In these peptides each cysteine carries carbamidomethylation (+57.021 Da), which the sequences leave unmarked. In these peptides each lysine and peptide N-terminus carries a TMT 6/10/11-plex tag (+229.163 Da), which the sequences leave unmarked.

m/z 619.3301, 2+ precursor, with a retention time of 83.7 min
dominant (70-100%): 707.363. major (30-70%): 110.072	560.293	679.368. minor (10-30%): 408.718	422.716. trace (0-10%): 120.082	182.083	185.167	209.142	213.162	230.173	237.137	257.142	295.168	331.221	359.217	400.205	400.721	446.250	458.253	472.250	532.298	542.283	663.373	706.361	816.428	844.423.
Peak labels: H immonium = 110.07, F immonium = 120.08, y1 = 182.08, internal VL-CO = 185.17, internal HV-CO = 209.14, internal VL = 213.16, whole tag = 230.17, internal HV = 237.14, y2 = 295.17, a1 = 331.22, b1 = 359.22, b5++ = 422.72, b2 = 446.25, b6++ = 472.25, a3 = 532.30, b3-H2O = 542.28, b3 = 560.29, a4 = 679.37, b4 = 707.36, a5 = 816.43, b5 = 844.42
Peptide call: ESNFHVLY
Reliability: 0.99
Formula: C55[13C]4H85N12[15N]O16
Intensity explained: 91%
Backbone bonds with an ion: 7 of 7
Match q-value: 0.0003
Protein match: Formate--tetrahydrofolate ligase 1 (fhs1, Q251P8)
Protein positions: 431-438
Species: Desulfitobacterium hafniense

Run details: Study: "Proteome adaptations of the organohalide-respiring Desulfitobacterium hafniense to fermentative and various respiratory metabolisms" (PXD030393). Origin (species): Desulfitobacterium hafniense DCB-2. Recorded for this sample: strain: DCB-2; material: cells; extract: OFF-Gel peptide fraction; fraction: 04. Protein digestion was performed with trypsin. Acquisition details: instrument Orbitrap Fusion Lumos, fragmentation HCD.